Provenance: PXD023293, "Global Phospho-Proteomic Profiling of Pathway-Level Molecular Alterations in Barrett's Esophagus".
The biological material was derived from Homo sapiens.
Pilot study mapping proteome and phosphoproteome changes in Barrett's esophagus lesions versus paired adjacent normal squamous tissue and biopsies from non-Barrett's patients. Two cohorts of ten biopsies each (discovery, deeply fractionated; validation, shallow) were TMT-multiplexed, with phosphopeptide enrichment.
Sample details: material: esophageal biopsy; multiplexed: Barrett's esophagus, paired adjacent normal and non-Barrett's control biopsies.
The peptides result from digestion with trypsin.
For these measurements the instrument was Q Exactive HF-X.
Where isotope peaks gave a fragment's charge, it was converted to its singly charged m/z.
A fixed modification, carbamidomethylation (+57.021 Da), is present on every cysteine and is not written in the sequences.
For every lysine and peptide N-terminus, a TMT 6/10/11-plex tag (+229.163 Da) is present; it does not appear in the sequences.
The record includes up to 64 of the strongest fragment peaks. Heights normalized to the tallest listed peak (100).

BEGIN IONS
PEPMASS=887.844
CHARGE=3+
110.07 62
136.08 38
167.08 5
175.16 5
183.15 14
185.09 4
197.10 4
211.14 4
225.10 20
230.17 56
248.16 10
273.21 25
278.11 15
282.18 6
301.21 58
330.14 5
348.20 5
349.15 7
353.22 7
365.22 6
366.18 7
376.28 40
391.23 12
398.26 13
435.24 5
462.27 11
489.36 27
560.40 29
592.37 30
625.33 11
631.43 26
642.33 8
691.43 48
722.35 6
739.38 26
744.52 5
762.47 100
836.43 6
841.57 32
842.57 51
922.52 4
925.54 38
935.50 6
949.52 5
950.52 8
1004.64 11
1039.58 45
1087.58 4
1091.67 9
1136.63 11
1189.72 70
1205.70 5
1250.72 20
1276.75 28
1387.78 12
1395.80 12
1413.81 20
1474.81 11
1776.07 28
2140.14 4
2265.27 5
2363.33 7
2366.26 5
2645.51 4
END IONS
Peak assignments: b6 762.47; immonium H 110.07; b1 301.21; whole tag 230.17; b5 691.43; b8 1039.58; y1 376.28; b7 925.54; immonium Y 136.08; y6 841.57; b4 592.37; y3 560.40; y2 489.36; y4 631.43; a1 273.21; internal HS 225.10; internal YN 278.11; internal PI-CO 183.15; b2 398.26; internal PPPV 391.23; internal PPPVAY 625.33; y7 1004.64; internal PPPVA 462.27; b9 1136.63; y8 1091.67; internal PPVAYN 642.33; internal AYN 349.15; internal PLAA 353.22; internal PPVA 365.22; internal PLA 282.18; internal PIH 348.20; y5 744.52; internal PIHS 435.24; internal SP-H2O 167.08; internal HS-CO 197.10; internal SP 185.09; internal PI 211.14
Sequence: APPPVAYNPIHSPSYPLAALK
Confidence in the match: 99%
Could also be: none
Mods: only the fixed ones; Molecular formula: C121[13C]8H199N27[15N]2O31; Calculated monoisotopic mass: 2660.5096 Da; Intensity explained: 69%; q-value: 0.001; Protein match: Synaptopodin-2 (SYNPO2, Q9UMS6); Location: 919-939; Species: Homo sapiens; Observed mass: 2660.510 Da; Order not fixed by the main ion series: I10-P13